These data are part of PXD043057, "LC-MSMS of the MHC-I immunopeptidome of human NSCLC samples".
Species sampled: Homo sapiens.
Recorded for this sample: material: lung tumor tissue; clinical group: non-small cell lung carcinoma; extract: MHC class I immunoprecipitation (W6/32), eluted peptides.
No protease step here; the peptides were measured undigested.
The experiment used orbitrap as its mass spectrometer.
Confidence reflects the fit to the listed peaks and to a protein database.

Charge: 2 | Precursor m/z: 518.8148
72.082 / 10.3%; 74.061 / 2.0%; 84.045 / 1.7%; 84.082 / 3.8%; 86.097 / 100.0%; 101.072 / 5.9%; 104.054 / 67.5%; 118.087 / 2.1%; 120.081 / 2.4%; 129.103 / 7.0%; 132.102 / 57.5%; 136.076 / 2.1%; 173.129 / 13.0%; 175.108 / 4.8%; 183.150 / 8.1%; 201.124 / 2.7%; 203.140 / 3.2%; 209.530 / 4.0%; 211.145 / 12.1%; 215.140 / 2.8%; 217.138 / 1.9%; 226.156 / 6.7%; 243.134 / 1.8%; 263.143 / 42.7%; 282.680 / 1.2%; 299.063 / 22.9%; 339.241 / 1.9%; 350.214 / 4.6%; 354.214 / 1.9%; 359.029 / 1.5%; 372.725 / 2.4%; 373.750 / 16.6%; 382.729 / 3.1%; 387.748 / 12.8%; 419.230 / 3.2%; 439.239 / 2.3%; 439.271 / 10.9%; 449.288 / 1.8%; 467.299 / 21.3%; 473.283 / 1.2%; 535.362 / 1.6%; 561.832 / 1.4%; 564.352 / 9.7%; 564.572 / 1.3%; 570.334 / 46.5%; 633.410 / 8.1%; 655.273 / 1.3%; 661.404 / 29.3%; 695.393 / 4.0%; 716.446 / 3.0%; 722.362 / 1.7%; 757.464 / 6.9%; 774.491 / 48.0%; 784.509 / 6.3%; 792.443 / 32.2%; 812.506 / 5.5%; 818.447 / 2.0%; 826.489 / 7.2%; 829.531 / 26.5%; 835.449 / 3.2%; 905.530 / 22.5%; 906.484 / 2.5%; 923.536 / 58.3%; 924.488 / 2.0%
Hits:
#1 LPKQPPLML (0.99)
Modified residues: none; Elemental formula: C49H85N11O11S; Monoisotopic mass: 1035.6151 Da; Mass error: -0.0 ppm; Explained intensity: 73%; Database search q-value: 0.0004; Precursor neutral mass: 1035.615 Da; Residues the ladder does not order: none
Peak identities: 86.097 [Imm-L/I], 104.054 [Imm-M], 923.536 [y8], 132.102 [y1], 774.491 [b7], 570.334 [y5], 263.143 [y2], 661.404 [b6], 905.530 [b8], 467.299 [b4], 387.748 [b7^2], 211.145 [b2], 564.352 [b5], 633.410 [a6], 183.150 [a2], 826.489 [y7], 757.464 [b7-NH3], 226.156 [int PK], 101.072 [Imm-Q], 84.082 [Imm-K-NH3], 439.239 [int PPLM], 339.241 [b3], 354.214 [int PKQ], 449.288 [b4-H2O], 84.045 [Imm-Q-NH3], 282.680 [b5^2], 473.283 [y4]